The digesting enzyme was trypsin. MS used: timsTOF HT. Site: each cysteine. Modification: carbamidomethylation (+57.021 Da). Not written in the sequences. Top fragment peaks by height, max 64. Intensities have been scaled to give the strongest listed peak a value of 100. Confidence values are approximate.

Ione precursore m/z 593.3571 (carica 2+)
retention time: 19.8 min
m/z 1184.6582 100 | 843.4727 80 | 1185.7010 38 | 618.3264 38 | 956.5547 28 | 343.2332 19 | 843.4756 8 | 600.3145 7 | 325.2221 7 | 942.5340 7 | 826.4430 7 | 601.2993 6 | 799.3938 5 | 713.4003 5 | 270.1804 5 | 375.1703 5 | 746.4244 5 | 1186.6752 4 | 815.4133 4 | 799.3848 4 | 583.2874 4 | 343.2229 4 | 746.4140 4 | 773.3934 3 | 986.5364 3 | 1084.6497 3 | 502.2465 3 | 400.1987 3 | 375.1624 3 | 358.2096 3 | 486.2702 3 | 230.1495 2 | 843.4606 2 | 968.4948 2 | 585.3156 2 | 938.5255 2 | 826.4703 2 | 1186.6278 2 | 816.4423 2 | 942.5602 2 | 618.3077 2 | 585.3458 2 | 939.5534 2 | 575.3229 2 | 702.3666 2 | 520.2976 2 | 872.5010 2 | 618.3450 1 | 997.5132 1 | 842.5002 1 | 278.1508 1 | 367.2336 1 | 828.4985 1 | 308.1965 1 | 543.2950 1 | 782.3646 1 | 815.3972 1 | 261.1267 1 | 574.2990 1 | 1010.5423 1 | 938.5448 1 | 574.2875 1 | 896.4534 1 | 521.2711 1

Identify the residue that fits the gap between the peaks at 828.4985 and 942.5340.
gap=114.0355; residue=asparagine (N); residue mass=114.0429

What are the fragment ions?
y3 +NPK = 358.21, y4 +Y = 521.27, y5 +P = 618.33, y6 +K = 746.42, y7 +P = 843.47, y8 +L = 956.55, y9 +K = 1084.65, b2 +TK = 230.15, b3 +L = 343.23, b7 = 828.50, b8 +N = 942.53, b9²⁺ +P = 520.30, y5-NH3 = 601.30, y7-NH3 = 826.44, b3-H2O = 325.22, parent = 1185.70, internal-PKPY = 486.27, internal-PKPYN = 600.31

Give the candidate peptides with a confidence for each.
TKLPKPYNPK
Estimated confidence: 0.99

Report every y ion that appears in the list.
y3, y4, y5, y6, y7, y8 and y9.

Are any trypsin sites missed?
1 altogether: after K2.